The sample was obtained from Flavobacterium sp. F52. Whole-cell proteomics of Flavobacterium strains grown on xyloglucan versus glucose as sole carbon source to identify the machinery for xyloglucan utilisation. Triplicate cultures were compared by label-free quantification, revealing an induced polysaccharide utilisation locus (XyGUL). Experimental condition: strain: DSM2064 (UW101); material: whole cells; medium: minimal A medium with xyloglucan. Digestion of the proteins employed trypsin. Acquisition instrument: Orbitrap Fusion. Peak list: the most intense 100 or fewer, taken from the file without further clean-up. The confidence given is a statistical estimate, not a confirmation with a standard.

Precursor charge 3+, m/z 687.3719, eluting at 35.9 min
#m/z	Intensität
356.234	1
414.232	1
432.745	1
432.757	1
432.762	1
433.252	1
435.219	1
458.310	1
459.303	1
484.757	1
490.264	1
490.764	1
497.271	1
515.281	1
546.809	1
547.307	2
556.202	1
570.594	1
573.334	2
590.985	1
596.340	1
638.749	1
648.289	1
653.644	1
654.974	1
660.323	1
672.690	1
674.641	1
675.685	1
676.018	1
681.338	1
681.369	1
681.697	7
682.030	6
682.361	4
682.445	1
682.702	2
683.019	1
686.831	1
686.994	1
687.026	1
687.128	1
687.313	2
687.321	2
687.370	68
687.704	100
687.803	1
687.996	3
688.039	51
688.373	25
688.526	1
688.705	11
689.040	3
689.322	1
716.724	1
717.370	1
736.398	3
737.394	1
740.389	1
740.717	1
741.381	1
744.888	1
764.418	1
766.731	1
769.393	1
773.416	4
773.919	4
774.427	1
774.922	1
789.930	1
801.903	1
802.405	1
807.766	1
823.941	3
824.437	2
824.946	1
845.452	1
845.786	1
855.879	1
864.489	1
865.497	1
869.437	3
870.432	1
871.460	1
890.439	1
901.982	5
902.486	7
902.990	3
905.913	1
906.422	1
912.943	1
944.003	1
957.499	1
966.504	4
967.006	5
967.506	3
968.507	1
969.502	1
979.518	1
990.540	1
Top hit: KEGVTPQEVIDKYDGIIR 0.99
Modifications: none; Mass error: -0.5 ppm; Explained intensity: 84%; Cleavages seen: 12 of 17; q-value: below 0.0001; Observed mass: 2059.094 Da; Residues the ladder does not order: G3-V4, P6-Q7, G15-R18
Fragment annotation: 458.310 -> y4, 573.334 -> y5, 736.398 -> y6, 864.489 -> y7, 432.745 -> y7++, 979.518 -> y8, 490.264 -> y8++, 546.809 -> y9++, 596.340 -> y10++, 773.416 -> y13++, 823.941 -> y14++, 901.982 -> y16++, 966.504 -> y17++, 414.232 -> b4, 515.281 -> b5, 740.389 -> b7, 869.437 -> b8, 435.219 -> b8++, 484.757 -> b9++, 801.903 -> b14++, 764.418 -> y13-H2O++, 957.499 -> y17-H2O++, 497.271 -> b5-H2O, 681.369 -> prec-H2O+++, 681.697 -> prec-NH3+++, 687.370 -> prec+++, 490.764 -> y8++ isotope, 682.030 -> prec-NH3+++ isotope, 682.361 -> prec-NH3+++ 2nd isotope, 687.704 -> prec+++ isotope, 688.039 -> prec+++ 2nd isotope, 688.373 -> prec+++ 3rd isotope, 773.919 -> y13++ isotope, 774.427 -> y13++ 2nd isotope, 774.922 -> y13++ 3rd isotope, 802.405 -> b14++ isotope, 824.437 -> y14++ isotope, 865.497 -> y7 isotope, 902.486 -> y16++ isotope, 902.990 -> y16++ 2nd isotope, 967.006 -> y17++ isotope, 967.506 -> y17++ 2nd isotope